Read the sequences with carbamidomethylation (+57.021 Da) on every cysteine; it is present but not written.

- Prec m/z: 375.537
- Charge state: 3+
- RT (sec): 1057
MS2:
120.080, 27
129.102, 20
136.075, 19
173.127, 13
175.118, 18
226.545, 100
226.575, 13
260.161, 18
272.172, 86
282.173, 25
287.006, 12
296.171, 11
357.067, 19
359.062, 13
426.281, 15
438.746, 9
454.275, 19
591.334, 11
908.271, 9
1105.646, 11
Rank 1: TRPVHFDPR
Assignment confidence: secure, 99%
Other possibilities: none close
PTMs: none
Chemical formula: C50H77N17O13
Monoisotopic mass: 1123.5887 Da
Share of listed intensity explained: 40%
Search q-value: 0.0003
Measured neutral mass: 1123.589 Da
Peak assignments: y_1 = 175.118, y_2 = 272.172, b_4 = 454.275, b_5 = 591.334, b_5^2 = 296.171, a_4 = 426.281, imm. F = 120.080

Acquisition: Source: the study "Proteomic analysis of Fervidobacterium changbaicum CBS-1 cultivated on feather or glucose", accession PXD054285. Material from Fervidobacterium changbaicum was analysed. Sample details: strain: CBS-1; genome: CP026721. Proteins were digested with trypsin. Instrument for these spectra: Orbitrap Exploris 480.